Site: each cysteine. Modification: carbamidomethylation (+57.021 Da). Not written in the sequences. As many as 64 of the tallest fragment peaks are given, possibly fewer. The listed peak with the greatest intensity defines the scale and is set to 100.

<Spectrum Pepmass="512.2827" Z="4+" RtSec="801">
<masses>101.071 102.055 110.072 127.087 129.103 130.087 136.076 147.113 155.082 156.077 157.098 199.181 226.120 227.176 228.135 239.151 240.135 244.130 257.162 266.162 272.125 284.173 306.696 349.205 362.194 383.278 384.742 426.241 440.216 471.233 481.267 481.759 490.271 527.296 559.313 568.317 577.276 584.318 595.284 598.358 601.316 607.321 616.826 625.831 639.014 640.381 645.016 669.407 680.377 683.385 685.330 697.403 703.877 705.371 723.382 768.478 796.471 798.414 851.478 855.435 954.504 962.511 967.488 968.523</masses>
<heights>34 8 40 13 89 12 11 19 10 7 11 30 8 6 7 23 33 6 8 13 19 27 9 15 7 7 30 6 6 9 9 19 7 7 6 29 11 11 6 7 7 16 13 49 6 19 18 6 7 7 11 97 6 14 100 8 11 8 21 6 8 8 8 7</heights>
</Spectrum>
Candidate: LLRQEGVDGVQKPDVQHK
How sure: confident, 99%
Formula: C88H148N28O28
Share of listed intensity explained: 79%
Bond coverage: 13 of 17
Protein: Alpha-1B-glycoprotein (A1bg, Q19LI2)
Organism: Mus musculus
Fragment matches:
imm Q: 101.071
imm E: 102.055
imm H: 110.072
y1-H2O: 129.103
y1-NH3: 130.087
y1: 147.113
internal GV: 157.098
a2: 199.181
b2: 227.176
internal VQ: 228.135
internal QK: 257.162
y2-H2O: 266.162
internal GVD: 272.125
y2: 284.173
b6 2+: 349.205
y6 2+: 362.194
b3: 383.278
y7 2+: 426.241
internal PDVQ: 440.216
internal RQEG: 471.233
y8-H2O 2+: 481.267
y8-NH3 2+: 481.759
y8 2+: 490.271
internal LRQE: 527.296
y10-H2O 2+: 559.313
y10 2+: 568.317
internal PDVQH: 577.276
y16 3+: 607.321
y11-H2O 2+: 616.826
y11 2+: 625.831
b5: 640.381
y17 3+: 645.016
a6: 669.407
b6-NH3: 680.377
b6: 697.403
y13 2+: 703.877
y6-H2O: 705.371
y6: 723.382
a7: 768.478
b7: 796.471
y7: 851.478
y8-NH3: 962.511
b9: 968.523

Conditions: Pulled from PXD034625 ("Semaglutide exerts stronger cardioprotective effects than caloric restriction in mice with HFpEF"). Origin (species): Mus musculus. Recorded for this sample: material: blood plasma. Proteolysis: trypsin. The spectra were recorded with HCD fragmentation.